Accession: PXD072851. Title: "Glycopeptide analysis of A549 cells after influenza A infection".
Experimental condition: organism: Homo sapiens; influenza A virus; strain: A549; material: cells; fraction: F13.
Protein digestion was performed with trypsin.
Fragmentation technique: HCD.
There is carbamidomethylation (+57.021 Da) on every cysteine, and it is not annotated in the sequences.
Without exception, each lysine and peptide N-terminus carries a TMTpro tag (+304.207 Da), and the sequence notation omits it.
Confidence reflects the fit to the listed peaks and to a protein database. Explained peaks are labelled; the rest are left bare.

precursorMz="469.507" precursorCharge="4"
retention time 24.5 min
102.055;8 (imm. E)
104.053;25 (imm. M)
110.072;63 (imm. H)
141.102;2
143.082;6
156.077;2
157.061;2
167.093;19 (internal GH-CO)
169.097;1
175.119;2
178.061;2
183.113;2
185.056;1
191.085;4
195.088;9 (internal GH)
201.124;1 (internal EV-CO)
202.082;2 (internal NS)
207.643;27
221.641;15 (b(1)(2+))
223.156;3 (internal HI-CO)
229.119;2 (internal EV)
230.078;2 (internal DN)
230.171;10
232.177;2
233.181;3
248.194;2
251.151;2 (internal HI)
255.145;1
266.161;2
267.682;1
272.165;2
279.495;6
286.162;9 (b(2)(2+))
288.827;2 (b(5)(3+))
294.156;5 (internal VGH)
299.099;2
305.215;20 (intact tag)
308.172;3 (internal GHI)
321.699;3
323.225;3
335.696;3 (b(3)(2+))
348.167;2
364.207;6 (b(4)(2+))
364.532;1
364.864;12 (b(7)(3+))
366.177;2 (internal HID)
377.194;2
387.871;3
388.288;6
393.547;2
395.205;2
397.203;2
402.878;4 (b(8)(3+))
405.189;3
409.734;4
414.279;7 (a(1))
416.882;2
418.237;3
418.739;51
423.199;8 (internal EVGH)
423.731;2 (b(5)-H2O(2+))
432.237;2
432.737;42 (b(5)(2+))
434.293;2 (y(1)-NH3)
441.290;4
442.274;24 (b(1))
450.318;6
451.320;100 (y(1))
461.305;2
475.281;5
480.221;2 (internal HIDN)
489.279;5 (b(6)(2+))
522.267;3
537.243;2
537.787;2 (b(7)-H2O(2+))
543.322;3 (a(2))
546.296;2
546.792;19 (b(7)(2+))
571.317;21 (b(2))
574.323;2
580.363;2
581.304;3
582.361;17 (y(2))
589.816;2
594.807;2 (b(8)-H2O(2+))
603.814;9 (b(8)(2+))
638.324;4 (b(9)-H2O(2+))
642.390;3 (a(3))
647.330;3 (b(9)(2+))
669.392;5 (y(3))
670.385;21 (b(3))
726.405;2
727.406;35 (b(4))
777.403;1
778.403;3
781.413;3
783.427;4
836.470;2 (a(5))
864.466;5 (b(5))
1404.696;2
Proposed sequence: HEVGHIDNSMK
P(correct): 0.99
Calculated monoisotopic mass: 1873.9966 Da
Backbone bonds with an ion: 10 of 10
Protein's organism: Homo sapiens
Precursor neutral mass: 1873.999 Da
Order not shown by the fragments: none